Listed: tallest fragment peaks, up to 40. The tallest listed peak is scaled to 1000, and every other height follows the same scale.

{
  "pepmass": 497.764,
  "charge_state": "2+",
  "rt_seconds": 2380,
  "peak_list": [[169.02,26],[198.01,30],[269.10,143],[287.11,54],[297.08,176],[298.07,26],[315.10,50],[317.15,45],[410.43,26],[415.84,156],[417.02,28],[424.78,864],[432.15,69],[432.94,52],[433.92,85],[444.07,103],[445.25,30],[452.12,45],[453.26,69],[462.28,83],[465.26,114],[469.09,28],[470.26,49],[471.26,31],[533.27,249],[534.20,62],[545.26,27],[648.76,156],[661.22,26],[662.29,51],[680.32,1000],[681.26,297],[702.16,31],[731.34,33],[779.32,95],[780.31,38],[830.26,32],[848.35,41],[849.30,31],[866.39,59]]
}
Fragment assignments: 680.32 is y6, 424.78 is y8-H2O++, 681.26 is y6 isotope, 533.27 is y5, 297.08 is b4-H2O, 444.07 is b5-H2O, 779.32 is y7, 433.92 is y8++, 462.28 is y9++ or b5, 432.15 is y4, 534.20 is y5 isotope, 866.39 is y8, 287.11 is a4, 662.29 is y6-H2O, 315.10 is b4, 317.15 is y3, 780.31 is y7 isotope, 731.34 is b8-H2O, 830.26 is b9-H2O, 445.25 is b5-H2O isotope, 198.01 is b3-H2O, 545.26 is b6-H2O
Possible sequences: {"AGSVFTDAVK": 0.99}
PTMs: none; Chemical formula: C44H71N11O15; Intensity explained: 77%; Cleavages seen: 6 of 9; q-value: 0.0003; Protein match: GRAM domain-containing protein (TCDM_07814, V5D9R6); Protein positions: 262-271; Organism: Trypanosoma cruzi; Measured neutral mass: 993.513 Da; Stretches of unproven order: A1-G2, A8-K10

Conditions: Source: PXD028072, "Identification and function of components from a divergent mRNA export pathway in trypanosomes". Sampled organism(s): Trypanosoma cruzi Dm28c. Recorded for this sample: strain: Dm28c; treatment: pull-down bait TcSub2. The enzyme used for digestion was trypsin. Measured on LTQ Orbitrap XL ETD. Fragment m/z values are accurate only to about 0.5.